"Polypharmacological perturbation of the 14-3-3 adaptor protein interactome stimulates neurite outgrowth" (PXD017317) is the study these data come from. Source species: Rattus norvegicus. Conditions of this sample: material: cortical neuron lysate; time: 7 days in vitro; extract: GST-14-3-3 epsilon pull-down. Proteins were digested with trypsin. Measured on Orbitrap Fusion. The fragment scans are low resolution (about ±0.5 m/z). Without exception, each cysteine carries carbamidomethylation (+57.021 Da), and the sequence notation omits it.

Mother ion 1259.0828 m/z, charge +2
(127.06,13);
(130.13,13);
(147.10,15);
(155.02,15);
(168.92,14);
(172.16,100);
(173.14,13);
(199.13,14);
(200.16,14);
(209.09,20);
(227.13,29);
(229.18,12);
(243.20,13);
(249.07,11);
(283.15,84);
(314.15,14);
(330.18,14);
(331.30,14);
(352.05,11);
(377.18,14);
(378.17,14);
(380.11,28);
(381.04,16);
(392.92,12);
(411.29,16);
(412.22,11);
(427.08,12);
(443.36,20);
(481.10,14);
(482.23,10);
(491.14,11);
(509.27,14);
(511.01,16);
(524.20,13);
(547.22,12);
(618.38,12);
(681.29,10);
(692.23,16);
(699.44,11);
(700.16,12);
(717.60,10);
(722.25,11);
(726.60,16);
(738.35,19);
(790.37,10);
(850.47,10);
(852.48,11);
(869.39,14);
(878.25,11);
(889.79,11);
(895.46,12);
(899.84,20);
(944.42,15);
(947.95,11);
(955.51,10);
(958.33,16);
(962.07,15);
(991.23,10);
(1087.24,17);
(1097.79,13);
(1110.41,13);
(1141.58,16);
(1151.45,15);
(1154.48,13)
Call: EPPGQPEESPEAETSTLDVFTEK [90%]
PTMs: none; Calculated mass: 2516.1442 Da; Bonds covered: 7 of 22; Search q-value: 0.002; Observed mass: 2516.151 Da
Ion assignments:
147.10 → y(1)
377.18 → y(3)
524.20 → y(4)
738.35 → y(6)
1097.79 → y(20)^2
227.13 → b(2)
509.27 → b(5)
209.09 → b(2)-H2O
491.14 → b(5)-H2O
199.13 → a(2)